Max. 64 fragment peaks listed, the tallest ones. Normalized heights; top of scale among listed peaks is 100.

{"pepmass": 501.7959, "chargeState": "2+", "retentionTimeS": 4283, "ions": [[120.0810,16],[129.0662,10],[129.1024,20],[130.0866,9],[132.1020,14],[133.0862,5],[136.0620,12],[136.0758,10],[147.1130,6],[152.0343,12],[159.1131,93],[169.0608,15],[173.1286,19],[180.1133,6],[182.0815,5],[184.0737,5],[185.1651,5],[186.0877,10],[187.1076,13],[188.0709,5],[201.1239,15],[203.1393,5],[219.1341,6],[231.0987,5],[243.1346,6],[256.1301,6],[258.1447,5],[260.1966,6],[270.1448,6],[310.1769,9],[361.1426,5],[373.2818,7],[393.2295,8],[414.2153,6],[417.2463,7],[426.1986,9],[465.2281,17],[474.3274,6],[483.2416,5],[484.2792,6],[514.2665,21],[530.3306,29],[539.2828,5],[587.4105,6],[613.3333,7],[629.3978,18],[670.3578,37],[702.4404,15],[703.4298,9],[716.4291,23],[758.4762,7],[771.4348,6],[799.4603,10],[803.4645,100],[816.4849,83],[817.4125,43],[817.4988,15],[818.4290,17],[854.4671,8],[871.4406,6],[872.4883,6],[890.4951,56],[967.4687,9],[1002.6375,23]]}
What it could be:
1) SVNDLTLLK - 99%
Precursor error: +1.5 ppm | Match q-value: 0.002 | From protein: KN motif and ankyrin repeat domain-containing protein 1 (KANK1, Q14678) | Location: 609-617 | Species: Homo sapiens | Precursor neutral mass: 1001.577 Da | Stretches of unproven order: S1-V2
Fragment annotation: 129.1024 y1-H2O; 130.0866 y1-NH3; 147.1130 y1; 159.1131 a2; 187.1076 b2; 260.1966 y2; 373.2818 y3; 474.3274 y4; 587.4105 y5; 702.4404 y6; 799.4603 y7-NH3; 816.4849 y7

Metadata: Organism of origin: Homo sapiens. Recorded for this sample: material: primary tumor tissue (colon); clinical group: gastrointestinal stromal tumor; extract: HLA class I peptides (W6/32 immunoprecipitation). The peptides under study were measured in the absence of a protease digestion step. MS instrument: Orbitrap Ascend.